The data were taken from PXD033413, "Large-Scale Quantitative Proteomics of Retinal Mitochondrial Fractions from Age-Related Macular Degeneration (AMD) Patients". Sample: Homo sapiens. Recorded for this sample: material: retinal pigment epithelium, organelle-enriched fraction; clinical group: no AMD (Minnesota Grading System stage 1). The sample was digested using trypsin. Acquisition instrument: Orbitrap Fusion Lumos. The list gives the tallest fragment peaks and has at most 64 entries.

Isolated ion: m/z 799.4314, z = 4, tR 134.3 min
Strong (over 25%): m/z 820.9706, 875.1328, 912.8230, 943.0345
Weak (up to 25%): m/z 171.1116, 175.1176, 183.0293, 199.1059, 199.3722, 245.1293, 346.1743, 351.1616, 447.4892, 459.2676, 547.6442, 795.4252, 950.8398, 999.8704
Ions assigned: y1+ 175.1176; y15++ 820.9706; y15+++ 547.6442; y17++ 943.0345; y24+++ 875.1328; y25+++ 912.8230; b2+ 199.1059; b3+ 346.1743; b4+ 459.2676; a2+ 171.1116; int(PF) 245.1293
Peptide matches:
#1 TPFLLSGTSYKDLMPHDLARAALTGLLHR - 90%
Explained intensity: 74%
Bonds covered: 7 of 28
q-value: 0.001
From protein: Trifunctional enzyme subunit beta, mitochondrial (HADHB, P55084)
Observed mass: 3193.696 Da